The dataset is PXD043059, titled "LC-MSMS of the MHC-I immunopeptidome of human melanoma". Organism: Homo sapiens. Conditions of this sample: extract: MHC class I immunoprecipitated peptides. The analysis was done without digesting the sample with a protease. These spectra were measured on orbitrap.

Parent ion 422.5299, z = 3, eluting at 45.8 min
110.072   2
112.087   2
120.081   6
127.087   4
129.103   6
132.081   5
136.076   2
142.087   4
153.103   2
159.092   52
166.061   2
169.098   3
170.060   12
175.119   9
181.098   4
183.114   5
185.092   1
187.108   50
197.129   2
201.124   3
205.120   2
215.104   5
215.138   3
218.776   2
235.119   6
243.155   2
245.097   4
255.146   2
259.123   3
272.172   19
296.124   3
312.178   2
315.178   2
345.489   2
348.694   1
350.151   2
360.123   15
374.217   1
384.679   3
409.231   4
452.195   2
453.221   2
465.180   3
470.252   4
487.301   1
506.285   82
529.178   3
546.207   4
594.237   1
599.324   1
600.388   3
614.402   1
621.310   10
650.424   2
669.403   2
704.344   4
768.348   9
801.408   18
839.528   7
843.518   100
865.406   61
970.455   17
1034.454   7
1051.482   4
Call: DVWPM(+15.99)DPHPR
Match confidence: 99%
Formula: C56H80N16O16S | Bond coverage: 8 of 9 | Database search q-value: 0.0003 | Protein: HCLS1-associated protein X-1 (HAX1, O00165) | Precursor neutral mass: 1264.568 Da | Order not shown by the fragments: D1-V2
Ions assigned:
110.072   2 [imm H]
112.087   2 [imm R-NH3]
120.081   6 [unassigned]
127.087   4 [unassigned]
129.103   6 [unassigned]
132.081   5 [unassigned]
136.076   2 [unassigned]
142.087   4 [unassigned]
153.103   2 [unassigned]
159.092   52 [imm W]
166.061   2 [unassigned]
169.098   3 [unassigned]
170.060   12 [unassigned]
175.119   9 [y1]
181.098   4 [unassigned]
183.114   5 [unassigned]
185.092   1 [unassigned]
187.108   50 [a2]
197.129   2 [unassigned]
201.124   3 [unassigned]
205.120   2 [y3^2]
215.104   5 [b2]
215.138   3 [unassigned]
218.776   2 [unassigned]
235.119   6 [internal PH]
243.155   2 [unassigned]
245.097   4 [internal PM(+15.99)]
255.146   2 [y2-NH3]
259.123   3 [unassigned]
272.172   19 [y2]
296.124   3 [unassigned]
312.178   2 [unassigned]
315.178   2 [unassigned]
345.489   2 [unassigned]
348.694   1 [unassigned]
350.151   2 [unassigned]
360.123   15 [internal PM(+15.99)D]
374.217   1 [unassigned]
384.679   3 [y6^2]
409.231   4 [y3]
452.195   2 [unassigned]
453.221   2 [unassigned]
465.180   3 [unassigned]
470.252   4 [unassigned]
487.301   1 [unassigned]
506.285   82 [y4]
529.178   3 [unassigned]
546.207   4 [internal WPM(+15.99)D]
594.237   1 [internal PM(+15.99)DPH]
599.324   1 [unassigned]
600.388   3 [unassigned]
614.402   1 [unassigned]
621.310   10 [y5]
650.424   2 [unassigned]
669.403   2 [unassigned]
704.344   4 [unassigned]
768.348   9 [y6]
801.408   18 [y7-CH4SO]
839.528   7 [unassigned]
843.518   100 [unassigned]
865.406   61 [y7]
970.455   17 [unassigned]
1034.454   7 [y8-NH3]
1051.482   4 [y8]